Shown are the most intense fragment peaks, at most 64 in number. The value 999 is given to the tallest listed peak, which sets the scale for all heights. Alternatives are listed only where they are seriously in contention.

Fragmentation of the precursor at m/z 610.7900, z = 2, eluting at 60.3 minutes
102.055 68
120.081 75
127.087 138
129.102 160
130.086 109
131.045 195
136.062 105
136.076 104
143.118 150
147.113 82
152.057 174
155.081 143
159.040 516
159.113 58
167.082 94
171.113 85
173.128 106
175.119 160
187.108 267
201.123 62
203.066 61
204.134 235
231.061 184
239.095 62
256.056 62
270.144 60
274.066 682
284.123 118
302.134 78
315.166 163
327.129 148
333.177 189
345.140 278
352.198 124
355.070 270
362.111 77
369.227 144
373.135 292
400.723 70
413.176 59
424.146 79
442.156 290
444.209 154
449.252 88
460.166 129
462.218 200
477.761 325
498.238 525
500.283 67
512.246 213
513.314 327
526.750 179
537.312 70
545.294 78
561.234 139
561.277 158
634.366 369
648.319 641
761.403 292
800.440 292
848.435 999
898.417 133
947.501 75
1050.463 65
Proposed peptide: [Carbamyl]-DDVSISVEEGK
Reliability: 99%
Mods: carbamylation on the N-terminus | Calculated monoisotopic mass: 1219.5568 Da | Precursor mass error: +7.1 ppm | Protein: Bifunctional glutamate/proline--tRNA ligase (EPRS1, P07814) | Protein positions: 26-36 | Observed mass: 1219.565 Da
Peak assignments:
102.055 68 imm. E
120.081 75 n/a
127.087 138 n/a
129.102 160 y1-H2O
130.086 109 y1-NH3
131.045 195 a1
136.062 105 n/a
136.076 104 n/a
143.118 150 n/a
147.113 82 y1
152.057 174 n/a
155.081 143 n/a
159.040 516 b1
159.113 58 n/a
167.082 94 n/a
171.113 85 n/a
173.128 106 SI-CO internal
175.119 160 n/a
187.108 267 y2-NH3
201.123 62 SI internal
203.066 61 n/a
204.134 235 y2
231.061 184 n/a
239.095 62 n/a
256.056 62 b2-H2O
270.144 60 n/a
274.066 682 b2
284.123 118 DVS-H2O internal
302.134 78 DVS internal
315.166 163 y3-H2O
327.129 148 n/a
333.177 189 y3
345.140 278 a3
352.198 124 n/a
355.070 270 n/a
362.111 77 n/a
369.227 144 n/a
373.135 292 b3
400.723 70 n/a
413.176 59 n/a
424.146 79 n/a
442.156 290 b4-H2O
444.209 154 y4-H2O
449.252 88 n/a
460.166 129 b4
462.218 200 y4
477.761 325 n/a
498.238 525 n/a
500.283 67 n/a
512.246 213 n/a
513.314 327 n/a
526.750 179 n/a
537.312 70 n/a
545.294 78 n/a
561.234 139 n/a
561.277 158 n/a
634.366 369 n/a
648.319 641 y6
761.403 292 y7
800.440 292 n/a
848.435 999 y8
898.417 133 n/a
947.501 75 y9
1050.463 65 n/a

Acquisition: The sample derives from Homo sapiens. Cleaved with trypsin. These are HCD spectra.